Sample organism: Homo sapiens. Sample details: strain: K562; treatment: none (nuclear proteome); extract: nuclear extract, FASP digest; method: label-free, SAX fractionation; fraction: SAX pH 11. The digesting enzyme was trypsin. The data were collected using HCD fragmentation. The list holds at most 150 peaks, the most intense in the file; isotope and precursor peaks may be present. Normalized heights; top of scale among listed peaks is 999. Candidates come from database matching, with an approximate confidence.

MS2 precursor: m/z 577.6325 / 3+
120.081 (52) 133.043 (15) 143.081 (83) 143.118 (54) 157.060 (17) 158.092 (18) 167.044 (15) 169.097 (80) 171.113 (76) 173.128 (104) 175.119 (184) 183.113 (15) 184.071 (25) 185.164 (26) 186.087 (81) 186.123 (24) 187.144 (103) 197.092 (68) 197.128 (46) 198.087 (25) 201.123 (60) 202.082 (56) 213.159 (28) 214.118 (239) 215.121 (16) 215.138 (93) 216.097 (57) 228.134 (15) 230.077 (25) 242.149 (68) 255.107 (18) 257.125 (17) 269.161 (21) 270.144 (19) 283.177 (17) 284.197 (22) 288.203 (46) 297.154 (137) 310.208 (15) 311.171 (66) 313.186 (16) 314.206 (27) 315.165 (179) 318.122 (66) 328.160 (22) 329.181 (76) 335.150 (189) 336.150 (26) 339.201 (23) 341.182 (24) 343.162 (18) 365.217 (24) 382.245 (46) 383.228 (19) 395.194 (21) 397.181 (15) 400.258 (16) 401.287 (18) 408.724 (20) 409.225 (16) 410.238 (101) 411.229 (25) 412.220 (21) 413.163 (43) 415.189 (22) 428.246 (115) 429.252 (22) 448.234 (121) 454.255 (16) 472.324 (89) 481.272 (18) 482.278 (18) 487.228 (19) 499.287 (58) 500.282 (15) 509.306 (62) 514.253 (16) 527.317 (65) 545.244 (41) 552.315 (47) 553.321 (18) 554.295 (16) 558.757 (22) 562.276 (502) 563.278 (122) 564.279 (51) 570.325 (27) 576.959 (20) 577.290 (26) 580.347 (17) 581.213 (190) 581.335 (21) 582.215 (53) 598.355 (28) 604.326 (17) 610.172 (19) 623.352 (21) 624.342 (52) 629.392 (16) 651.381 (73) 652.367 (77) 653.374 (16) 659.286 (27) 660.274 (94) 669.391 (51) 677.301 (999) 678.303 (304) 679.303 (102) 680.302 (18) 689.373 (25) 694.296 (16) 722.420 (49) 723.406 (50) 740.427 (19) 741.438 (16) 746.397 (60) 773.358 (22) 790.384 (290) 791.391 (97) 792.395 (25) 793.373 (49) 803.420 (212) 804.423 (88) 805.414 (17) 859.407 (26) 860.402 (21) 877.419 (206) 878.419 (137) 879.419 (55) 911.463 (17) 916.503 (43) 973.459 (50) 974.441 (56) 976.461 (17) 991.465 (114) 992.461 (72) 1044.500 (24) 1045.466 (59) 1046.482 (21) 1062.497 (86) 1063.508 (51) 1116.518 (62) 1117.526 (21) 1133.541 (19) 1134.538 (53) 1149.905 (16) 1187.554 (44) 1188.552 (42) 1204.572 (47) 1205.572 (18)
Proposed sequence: VNTLVAAANSLDNLC[+57.0215]R
How sure: 99%
Mods: carbamidomethylation on C15 | Chemical formula: C71H123N23O25S | Theoretical neutral mass: 1729.8781 Da | Cleavages seen: 14 of 15 | Source protein: Transformation/transcription domain-associated protein (TRRAP, Q9Y4A5) | Location: 3835-3850 | Species: Homo sapiens | Residues the ladder does not order: V1-N2
Annotated peaks: 175.119 y1, 335.150 y2, 448.234 y3, 562.276 y4, 677.301 y5, 790.384 y6, 877.419 y7, 991.465 y8, 1062.497 y9, 1133.541 y10, 1204.572 y11, 214.118 b2, 315.165 b3, 428.246 b4, 527.317 b5, 598.355 b6, 669.391 b7, 740.427 b8, 158.092 y1-NH3, 318.122 y2-NH3, 545.244 y4-NH3, 659.286 y5-H2O, 660.274 y5-NH3, 773.358 y6-NH3, 859.407 y7-H2O, 973.459 y8-H2O, 974.441 y8-NH3, 487.228 y8-H2O²⁺, 1045.466 y9-NH3, 1116.518 y10-NH3, 558.757 y10-NH3²⁺, 1187.554 y11-NH3, 197.092 b2-NH3, 297.154 b3-H2O, 410.238 b4-H2O, 509.306 b5-H2O, 580.347 b6-H2O, 581.335 b6-NH3, 651.381 b7-H2O, 652.367 b7-NH3, 722.420 b8-H2O, 723.406 b8-NH3, 186.123 a2, 400.258 a4, 143.081 int. AA, 143.118 int. VA-CO, 171.113 int. VA, 173.128 int. SL-CO, 183.113 int. SL-H2O, 184.071 int. NS-H2O, 185.164 int. LV-CO, 186.087 int. AN, 187.144 int. TL-CO, 197.128 int. TL-H2O, 198.087 int. NT-H2O, 201.123 int. SL, 202.082 int. NS, 213.159 int. LV, 215.138 int. TL, 216.097 int. NT, 228.134 int. NL, 230.077 int. DN, 242.149 int. VAA, 257.125 int. AAN, 284.197 int. LVA, 311.171 int. NTL-H2O, 313.186 int. VAAA, 314.206 int. TLV, 328.160 int. AAAN, 329.181 int. NTL, 343.162 int. LDN, 133.043 C(cam) immonium, 215.121 b2 iso1, 336.150 y2 iso1, 429.252 b4 iso1, 563.278 y4 iso1, 564.279 y4 iso2, 653.374 b7-NH3 iso1, 678.303 y5 iso1, 679.303 y5 iso2, 680.302 y5 iso3, 791.391 y6 iso1, 792.395 y6 iso2, 878.419 y7 iso1, 879.419 y7 iso2, 992.461 y8 iso1, 1063.508 y9 iso1, 1117.526 y10-NH3 iso1, 1188.552 y11-NH3 iso1, 1205.572 y11 iso1